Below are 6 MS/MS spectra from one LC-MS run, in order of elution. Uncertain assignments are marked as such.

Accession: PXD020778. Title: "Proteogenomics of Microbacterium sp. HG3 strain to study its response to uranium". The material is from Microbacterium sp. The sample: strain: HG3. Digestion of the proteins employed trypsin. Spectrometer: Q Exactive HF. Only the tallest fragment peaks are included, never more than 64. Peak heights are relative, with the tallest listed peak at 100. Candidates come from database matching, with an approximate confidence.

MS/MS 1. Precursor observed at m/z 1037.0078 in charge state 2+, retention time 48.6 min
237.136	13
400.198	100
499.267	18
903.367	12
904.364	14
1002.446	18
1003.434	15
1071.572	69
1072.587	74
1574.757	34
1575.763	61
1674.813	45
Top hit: VYHVC[+57.0215]DEVPAIQTGSEIR (prob. 60%)
Interpreted peaks: 237.136 [internal HV] | 400.198 [b3] | 499.267 [b4] | 903.367 [b7] | 1002.446 [b8] | 1071.572 [y10] | 1574.757 [y14] | 1575.763 [y14 isotope]

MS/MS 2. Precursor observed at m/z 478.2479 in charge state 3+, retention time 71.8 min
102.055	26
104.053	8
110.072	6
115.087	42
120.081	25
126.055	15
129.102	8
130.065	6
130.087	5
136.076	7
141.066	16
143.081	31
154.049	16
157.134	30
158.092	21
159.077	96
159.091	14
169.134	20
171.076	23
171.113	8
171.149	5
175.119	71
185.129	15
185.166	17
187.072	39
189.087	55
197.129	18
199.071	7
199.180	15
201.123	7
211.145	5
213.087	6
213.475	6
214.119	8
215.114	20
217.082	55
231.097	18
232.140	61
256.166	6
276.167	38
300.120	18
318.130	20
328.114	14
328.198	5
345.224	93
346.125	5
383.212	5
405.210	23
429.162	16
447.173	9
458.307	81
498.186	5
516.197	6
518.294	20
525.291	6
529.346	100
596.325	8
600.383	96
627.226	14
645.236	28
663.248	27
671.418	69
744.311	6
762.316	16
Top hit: SETDTEVAAALLGR (prob. 85%); else SETDTEVAAALIGR (prob. 10%)
I/L variants: identical fragment masses.
PTMs: none
Interpreted peaks (best match): 102.055 [immonium E] | 115.087 [internal AA-CO] | 143.081 [internal AA] | 157.134 [internal AL-CO] | 158.092 [y1-NH3] | 171.113 [internal VA] | 175.119 [y1] | 185.129 [internal AL] | 189.087 [a2] | 199.071 [b2-H2O] | 213.087 [internal ET-H2O] | 214.119 [internal AAA] | 215.114 [y2-NH3] | 217.082 [b2] | 231.097 [internal ET] | 232.140 [y2] | 256.166 [internal AAL] | 300.120 [b3-H2O] | 318.130 [b3] | 328.114 [internal ETD-H2O] | 328.198 [y3-NH3] | 345.224 [y3] | 346.125 [internal ETD] | 447.173 [internal ETDT] | 458.307 [y4] | 516.197 [b5-H2O] | 529.346 [y5] | 600.383 [y6] | 645.236 [b6-H2O] | 663.248 [b6] | 671.418 [y7] | 744.311 [b7-H2O] | 762.316 [b7]

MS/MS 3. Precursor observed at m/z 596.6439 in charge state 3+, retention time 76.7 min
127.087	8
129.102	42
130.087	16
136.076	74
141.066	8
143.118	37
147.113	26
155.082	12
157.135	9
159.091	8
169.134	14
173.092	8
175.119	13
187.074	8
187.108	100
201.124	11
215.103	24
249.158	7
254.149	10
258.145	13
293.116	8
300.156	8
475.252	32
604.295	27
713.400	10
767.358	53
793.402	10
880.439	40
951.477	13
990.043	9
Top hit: DVGPVAANLALYEAQEK (prob. 90%)
PTMs: none
Interpreted peaks: 127.087 [internal GP-CO] | 129.102 [y1-H2O] | 130.087 [y1-NH3] | 136.076 [immonium Y] | 147.113 [y1] | 155.082 [internal GP] | 187.108 [a2] | 215.103 [b2] | 254.149 [internal VGP] | 258.145 [y2-H2O] | 293.116 [internal YE] | 475.252 [y4] | 604.295 [y5] | 767.358 [y6] | 880.439 [y7] | 951.477 [y8]

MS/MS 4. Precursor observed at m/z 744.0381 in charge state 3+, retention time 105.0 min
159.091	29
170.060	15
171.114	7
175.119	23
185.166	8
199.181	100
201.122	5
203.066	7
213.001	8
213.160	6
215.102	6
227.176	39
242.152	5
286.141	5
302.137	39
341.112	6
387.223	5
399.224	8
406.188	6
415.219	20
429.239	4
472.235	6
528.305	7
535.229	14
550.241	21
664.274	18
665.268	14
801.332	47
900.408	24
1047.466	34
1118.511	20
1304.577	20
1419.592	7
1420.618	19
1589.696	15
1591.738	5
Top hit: LLSDVIGLDWAFVHEEAC[+57.0215]R (prob. 99%)
PTMs: carbamidomethylation on C18
Interpreted peaks: 159.091 [immonium W] | 171.114 [internal IG] | 175.119 [y1] | 185.166 [internal VI-CO] | 199.181 [a2] | 201.122 [internal LS] | 203.066 [internal SD] | 213.160 [internal VI] | 215.102 [internal DV] | 227.176 [b2] | 286.141 [internal GLD] | 302.137 [internal SDV] | 399.224 [internal IGLD] | 406.188 [y3] | 415.219 [internal LSDV] | 429.239 [b4] | 528.305 [b5] | 535.229 [y4] | 664.274 [y5] | 801.332 [y6] | 900.408 [y7] | 1047.466 [y8] | 1118.511 [y9] | 1304.577 [y10] | 1419.592 [y11] | 1589.696 [y13]

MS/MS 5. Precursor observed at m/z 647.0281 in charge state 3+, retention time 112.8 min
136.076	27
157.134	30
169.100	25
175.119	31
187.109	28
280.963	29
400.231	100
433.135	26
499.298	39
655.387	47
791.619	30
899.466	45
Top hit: IAQWLTTLIDEGVVPAGR (prob. 90%)
PTMs: none
Interpreted peaks: 157.134 [a2] | 175.119 [y1] | 400.231 [y4] | 499.298 [y5] | 655.387 [y7] | 899.466 [y9]

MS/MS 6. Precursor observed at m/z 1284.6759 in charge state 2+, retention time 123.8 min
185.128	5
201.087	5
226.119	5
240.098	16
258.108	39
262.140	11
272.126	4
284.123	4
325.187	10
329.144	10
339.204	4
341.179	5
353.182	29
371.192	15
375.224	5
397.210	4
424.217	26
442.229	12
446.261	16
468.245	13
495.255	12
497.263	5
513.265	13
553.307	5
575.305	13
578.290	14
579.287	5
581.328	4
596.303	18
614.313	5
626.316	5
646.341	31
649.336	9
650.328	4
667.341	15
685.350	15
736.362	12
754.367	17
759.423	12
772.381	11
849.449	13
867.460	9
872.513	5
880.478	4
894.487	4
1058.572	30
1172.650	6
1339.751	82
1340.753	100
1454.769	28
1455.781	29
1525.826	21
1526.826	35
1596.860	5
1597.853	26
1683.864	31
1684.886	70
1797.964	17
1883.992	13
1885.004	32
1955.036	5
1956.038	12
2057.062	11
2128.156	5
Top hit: EQIAATASISAADPAIGELIAEAIDK (prob. 99%)
PTMs: none
Interpreted peaks: 185.128 [internal IA] | 201.087 [internal AE] | 240.098 [b2-H2O] | 258.108 [b2] | 262.140 [y2] | 272.126 [internal AEA] | 284.123 [internal ADP] | 339.204 [internal PAIG] | 353.182 [b3-H2O] | 371.192 [b3] | 375.224 [y3] | 397.210 [internal DPAI] | 424.217 [b4-H2O] | 442.229 [b4] | 446.261 [y4] | 468.245 [internal PAIGE] | 495.255 [b5-H2O] | 513.265 [b5] | 575.305 [y5] | 581.328 [internal PAIGEL] | 596.303 [b6-H2O] | 614.313 [b6] | 646.341 [y6] | 667.341 [b7-H2O] | 685.350 [b7] | 754.367 [b8-H2O] | 759.423 [y7] | 772.381 [b8] | 867.460 [b9-H2O] | 872.513 [y8] | 1058.572 [y10] | 1339.751 [y13] | 1340.753 [y13 isotope] | 1454.769 [y14] | 1455.781 [y14 isotope] | 1525.826 [y15] | 1526.826 [y15 isotope] | 1596.860 [y16] | 1683.864 [y17] | 1883.992 [y19] | 1955.036 [y20]